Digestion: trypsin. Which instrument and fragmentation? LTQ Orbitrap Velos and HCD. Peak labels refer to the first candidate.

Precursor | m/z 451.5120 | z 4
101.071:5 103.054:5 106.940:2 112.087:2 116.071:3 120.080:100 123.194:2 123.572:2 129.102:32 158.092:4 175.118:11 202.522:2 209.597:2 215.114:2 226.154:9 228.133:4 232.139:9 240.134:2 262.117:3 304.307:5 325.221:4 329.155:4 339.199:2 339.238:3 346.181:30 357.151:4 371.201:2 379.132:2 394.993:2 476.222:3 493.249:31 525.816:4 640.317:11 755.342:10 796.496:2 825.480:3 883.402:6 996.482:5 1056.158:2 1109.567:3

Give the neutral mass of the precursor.
(m/z − 1.00728) × 4 = 1802.019 Da.

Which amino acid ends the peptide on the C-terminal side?
R (arginine).

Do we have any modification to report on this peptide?
The answer is no.

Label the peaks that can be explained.
y1 = 175.12, y2 = 232.14, y3 = 346.18, y4 = 493.25, y5 = 640.32, y6 = 755.34, y7 = 883.40, y8 = 996.48, y9 = 1109.57, b3 = 339.24, y1-NH3 = 158.09, y2-NH3 = 215.11, y3-NH3 = 329.16, y4-NH3 = 476.22, int. PK = 226.15, int. VQ = 228.13, int. FN = 262.12, int. PKV = 325.22, immonium Q = 101.07, immonium R-NH3 = 112.09, immonium F = 120.08

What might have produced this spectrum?
IPKVQKLLQDFFNGR [secure]

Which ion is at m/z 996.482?
The peak at m/z 996.482 is y8: the last 8 residues (LQDFFNGR), charge 1+.